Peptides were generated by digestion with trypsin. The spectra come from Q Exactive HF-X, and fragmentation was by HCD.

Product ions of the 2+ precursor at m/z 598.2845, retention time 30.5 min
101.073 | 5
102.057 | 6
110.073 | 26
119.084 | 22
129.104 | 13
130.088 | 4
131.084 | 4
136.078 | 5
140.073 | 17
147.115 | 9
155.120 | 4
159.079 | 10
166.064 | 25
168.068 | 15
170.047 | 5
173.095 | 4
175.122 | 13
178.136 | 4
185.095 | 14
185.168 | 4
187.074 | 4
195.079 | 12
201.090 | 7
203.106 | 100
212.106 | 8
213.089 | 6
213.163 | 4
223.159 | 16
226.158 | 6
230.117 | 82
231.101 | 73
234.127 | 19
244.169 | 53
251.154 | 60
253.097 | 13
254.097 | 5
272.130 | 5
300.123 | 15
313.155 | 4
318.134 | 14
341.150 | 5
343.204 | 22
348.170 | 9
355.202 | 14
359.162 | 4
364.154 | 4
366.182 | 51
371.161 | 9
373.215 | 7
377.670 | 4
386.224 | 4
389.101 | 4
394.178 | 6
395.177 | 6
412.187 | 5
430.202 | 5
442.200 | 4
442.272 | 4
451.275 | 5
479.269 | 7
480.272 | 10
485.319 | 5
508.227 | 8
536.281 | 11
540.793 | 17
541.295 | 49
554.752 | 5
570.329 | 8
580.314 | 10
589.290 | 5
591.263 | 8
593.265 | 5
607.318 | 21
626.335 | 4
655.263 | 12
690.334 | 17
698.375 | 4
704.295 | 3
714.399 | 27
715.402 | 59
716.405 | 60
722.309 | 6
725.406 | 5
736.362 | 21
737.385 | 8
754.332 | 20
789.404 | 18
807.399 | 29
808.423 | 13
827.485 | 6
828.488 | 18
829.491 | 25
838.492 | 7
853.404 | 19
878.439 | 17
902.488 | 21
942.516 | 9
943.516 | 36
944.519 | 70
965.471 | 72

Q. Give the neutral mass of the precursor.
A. 1194.554 Da [(m/z − 1.00728) × 2].

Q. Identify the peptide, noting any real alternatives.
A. TESAAEAYEPK
Assignment confidence: 99%

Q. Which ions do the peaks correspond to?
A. a2 = 203.106 | b2 = 231.101 | y9 = 965.471 | y2 = 244.169 | y7 = 807.399 | y6 = 736.362 | y5 = 607.318 | y8 = 878.439 | b3-18 = 300.123 | y3-18 = 355.202 | b3 = 318.134 | y1-18 = 129.104 | y4 = 536.281 | y1 = 147.115 | b4-18 = 371.161 | y3 = 373.215 | y2-18 = 226.158 | b2-18 = 213.089 | immonium E = 102.057 | immonium Y = 136.078 | internal AAE = 272.130 | internal ESAA = 359.162 | y1-17 = 130.088 | b5-18 = 442.200 | internal EAY = 364.154
Further peaks fit a co-eluting peptide: TQIVVM(+15.99)GM(+15.99)ER (2+, m/z 598.30): y1 = 175.122 | b2 = 230.117 | b3 = 343.204 | b4 = 442.272 | y4 = 508.227 | y5 = 655.263 | y6 = 754.332 | y7 = 853.404